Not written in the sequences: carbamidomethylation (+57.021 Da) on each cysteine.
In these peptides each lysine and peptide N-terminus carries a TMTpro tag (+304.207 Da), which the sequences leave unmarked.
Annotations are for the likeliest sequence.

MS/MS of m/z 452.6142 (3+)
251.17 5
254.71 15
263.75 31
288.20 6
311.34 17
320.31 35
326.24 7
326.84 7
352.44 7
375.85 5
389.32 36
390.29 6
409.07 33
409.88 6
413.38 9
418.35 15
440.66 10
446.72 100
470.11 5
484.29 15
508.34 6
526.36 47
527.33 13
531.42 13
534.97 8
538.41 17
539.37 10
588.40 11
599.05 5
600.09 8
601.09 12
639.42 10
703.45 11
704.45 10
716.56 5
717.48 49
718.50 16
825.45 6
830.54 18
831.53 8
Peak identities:
254.71: y4-H2O++
263.75: y4++
288.20: y2
311.34: y5-H2O++
320.31: y5++
375.85: y6-H2O++
389.32: y3
413.38: y7++
418.35: b1
446.72: precursor-H2O+++
484.29: b6++
508.34: y4-H2O
526.36: y4
527.33: y4 isotope
531.42: b2
534.97: b7++
588.40: b3
639.42: y5
717.48: b4
718.50: b4 isotope
825.45: y7
830.54: b5
831.53: b5 isotope
Assignment: LLGELHTLR
Est. probability: 0.99
Modifications: only the fixed ones
Elemental formula: C55[13C]7H107N15[15N]2O16
Mass error: -3.6 ppm
Bond coverage: 7 of 8
Protein's organism: Homo sapiens
Measured neutral mass: 1354.821 Da
Residues whose order the peaks leave open: L8-R9

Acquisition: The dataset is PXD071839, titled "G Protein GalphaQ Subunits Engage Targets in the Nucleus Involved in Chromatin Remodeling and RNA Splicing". The sample was obtained from Homo sapiens. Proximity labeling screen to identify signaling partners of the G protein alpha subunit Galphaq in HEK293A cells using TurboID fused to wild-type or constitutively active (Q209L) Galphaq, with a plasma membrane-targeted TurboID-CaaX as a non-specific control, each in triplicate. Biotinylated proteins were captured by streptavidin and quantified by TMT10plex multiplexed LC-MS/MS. Experimental condition: strain: HEK293A; material: cells; extract: streptavidin pulldown of biotinylated proteins; multiplexed conditions: Galphaq(Q209L)-TurboID, Galphaq(wild type)-TurboID, TurboID-CaaX control. Proteolytic enzyme: trypsin. Spectra were recorded on Orbitrap Fusion using CID fragmentation. Fragment m/z values are accurate only to about 0.5.